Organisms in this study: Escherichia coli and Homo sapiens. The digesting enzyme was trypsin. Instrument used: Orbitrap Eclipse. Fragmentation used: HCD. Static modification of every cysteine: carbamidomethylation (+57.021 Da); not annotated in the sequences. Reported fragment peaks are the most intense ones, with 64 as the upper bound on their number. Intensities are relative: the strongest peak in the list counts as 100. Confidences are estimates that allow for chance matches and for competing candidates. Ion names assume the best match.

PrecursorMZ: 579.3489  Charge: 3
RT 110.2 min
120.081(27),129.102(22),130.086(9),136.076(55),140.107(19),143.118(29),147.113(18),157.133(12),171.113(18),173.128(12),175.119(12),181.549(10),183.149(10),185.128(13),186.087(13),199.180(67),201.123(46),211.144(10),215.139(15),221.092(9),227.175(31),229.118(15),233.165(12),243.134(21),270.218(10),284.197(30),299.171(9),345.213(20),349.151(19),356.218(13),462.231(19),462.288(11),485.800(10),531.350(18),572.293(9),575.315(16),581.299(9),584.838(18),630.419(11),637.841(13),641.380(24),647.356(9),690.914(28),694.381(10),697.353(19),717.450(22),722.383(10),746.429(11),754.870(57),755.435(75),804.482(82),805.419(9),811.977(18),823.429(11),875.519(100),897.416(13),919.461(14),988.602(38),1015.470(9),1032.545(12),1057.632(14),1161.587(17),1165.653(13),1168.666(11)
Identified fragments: 129.102 = y1-H2O, 130.086 = y1-NH3, 147.113 = y1, 199.180 = a2, 227.175 = b2, 345.213 = y3, 356.218 = b3, 584.838 = y10^2, 641.380 = y11^2, 690.914 = y12^2, 746.429 = y13-H2O^2, 755.435 = y13^2, 811.977 = y14^2, 1168.666 = y10
Candidates:
#1 LLEVLSGERLPK(+56.03)PTK [0.70]
#2 another sequence or form [0.30]